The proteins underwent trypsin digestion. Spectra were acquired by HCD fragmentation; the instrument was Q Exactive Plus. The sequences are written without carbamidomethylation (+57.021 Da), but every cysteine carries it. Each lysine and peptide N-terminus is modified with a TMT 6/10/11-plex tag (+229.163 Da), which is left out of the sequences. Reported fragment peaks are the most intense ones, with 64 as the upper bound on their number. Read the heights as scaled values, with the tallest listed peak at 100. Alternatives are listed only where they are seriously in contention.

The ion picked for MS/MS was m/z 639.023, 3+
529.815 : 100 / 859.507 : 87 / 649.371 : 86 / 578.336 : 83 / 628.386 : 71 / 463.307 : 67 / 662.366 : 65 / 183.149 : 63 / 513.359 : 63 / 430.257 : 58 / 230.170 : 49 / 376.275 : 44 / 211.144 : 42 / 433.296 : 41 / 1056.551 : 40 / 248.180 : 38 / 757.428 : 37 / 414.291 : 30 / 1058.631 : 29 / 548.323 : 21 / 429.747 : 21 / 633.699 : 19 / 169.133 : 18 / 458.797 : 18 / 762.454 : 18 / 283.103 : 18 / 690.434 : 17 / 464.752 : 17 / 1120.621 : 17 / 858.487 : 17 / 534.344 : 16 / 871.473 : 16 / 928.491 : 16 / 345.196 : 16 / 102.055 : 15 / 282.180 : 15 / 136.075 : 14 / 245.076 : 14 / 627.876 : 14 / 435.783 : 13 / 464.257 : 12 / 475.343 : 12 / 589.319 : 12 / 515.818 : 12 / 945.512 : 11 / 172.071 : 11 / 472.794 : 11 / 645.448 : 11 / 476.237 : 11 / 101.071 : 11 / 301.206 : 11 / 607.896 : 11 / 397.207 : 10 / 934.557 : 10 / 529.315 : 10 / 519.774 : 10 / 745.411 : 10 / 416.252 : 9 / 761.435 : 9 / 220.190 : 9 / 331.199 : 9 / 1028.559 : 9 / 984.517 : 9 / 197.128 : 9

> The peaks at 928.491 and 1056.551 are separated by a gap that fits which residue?
A difference of 128.060 is observed; it matches glutamine (Q), residue mass 128.059.

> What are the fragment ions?
imm(Q) 101.071, imm(E) 102.055, int NG 172.071, int PL-CO 183.149, int PL 211.144, whole tag 230.170, int DE 245.076, int PLA 282.180, b1 301.206, y1 376.275, int PLAD 397.207, b2 414.291, y6²⁺ 430.257, y2 463.307, b3 513.359, y3 578.336, b4 628.386, y4 649.371, b5 757.428, y5 762.454, y6 859.507, b6 871.473, b7 928.491, a8 1028.559, b8 1056.551

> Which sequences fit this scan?
ALVDENGQPLADSK [0.99]
Another precursor seems to contribute: DMLGVSAK (2+), giving b2 476.237, y3 534.344, b3 589.319, y5 690.434, b5 745.411, y7 934.557